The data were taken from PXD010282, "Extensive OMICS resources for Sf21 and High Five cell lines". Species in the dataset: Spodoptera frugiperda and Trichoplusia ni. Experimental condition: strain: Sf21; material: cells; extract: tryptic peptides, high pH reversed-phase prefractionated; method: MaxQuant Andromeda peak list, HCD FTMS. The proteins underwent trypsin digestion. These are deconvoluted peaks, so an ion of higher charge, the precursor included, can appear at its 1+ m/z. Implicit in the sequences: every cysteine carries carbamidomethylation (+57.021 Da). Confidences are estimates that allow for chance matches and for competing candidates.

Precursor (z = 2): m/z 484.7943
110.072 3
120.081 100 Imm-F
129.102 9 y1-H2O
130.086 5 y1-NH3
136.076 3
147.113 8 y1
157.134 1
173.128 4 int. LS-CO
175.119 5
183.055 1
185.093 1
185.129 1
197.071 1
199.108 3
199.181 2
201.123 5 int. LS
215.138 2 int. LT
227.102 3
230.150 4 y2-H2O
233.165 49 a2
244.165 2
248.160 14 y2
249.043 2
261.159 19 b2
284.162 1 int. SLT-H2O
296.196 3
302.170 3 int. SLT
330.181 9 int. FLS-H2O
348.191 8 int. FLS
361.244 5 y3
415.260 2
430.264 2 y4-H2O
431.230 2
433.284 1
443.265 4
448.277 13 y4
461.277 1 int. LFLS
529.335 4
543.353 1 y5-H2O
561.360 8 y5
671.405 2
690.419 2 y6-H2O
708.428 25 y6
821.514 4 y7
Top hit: FLFLSLTK
Match probability: 99%
Not ruled out: none
Theoretical neutral mass: 967.5743 Da
Precursor mass error: -0.2 ppm
Explained intensity: 87%
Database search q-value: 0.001
Measured neutral mass: 967.574 Da
Order not shown by the fragments: none